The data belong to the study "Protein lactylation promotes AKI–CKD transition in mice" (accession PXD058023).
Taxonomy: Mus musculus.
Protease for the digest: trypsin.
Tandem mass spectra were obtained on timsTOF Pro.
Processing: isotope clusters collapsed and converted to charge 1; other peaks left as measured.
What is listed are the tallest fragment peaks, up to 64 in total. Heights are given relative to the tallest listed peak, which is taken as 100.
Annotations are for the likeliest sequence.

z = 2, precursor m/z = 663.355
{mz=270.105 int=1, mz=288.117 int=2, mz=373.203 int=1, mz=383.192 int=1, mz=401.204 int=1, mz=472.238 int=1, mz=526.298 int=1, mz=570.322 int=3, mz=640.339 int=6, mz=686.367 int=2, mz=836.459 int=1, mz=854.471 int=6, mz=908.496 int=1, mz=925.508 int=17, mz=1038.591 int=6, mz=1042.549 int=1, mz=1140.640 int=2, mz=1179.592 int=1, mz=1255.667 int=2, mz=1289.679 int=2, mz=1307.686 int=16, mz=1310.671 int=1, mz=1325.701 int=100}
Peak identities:
- 270.105: b3-H2O
- 288.117: b3
- 383.192: b4-H2O
- 401.204: b4
- 472.238: b5
- 526.298: y4
- 570.322: y9 2+
- 640.339: y5
- 686.367: b6
- 836.459: y6-H2O
- 854.471: y6
- 925.508: y7
- 1038.591: y8
- 1042.549: b9
- 1179.592: b10
- 1325.701: prec
Peptide matches:
1. ADTIAK[hydroxyisobutyryl]NELHK [0.90]
Modifications: hydroxyisobutyrylation on K6 | Formula: C57H96N16O20 | Intensity explained: 86% | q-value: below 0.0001 | Species: Mus musculus | Neutral mass: 1324.695 Da | Order not fixed by the main ion series: A1-D2, E8-L9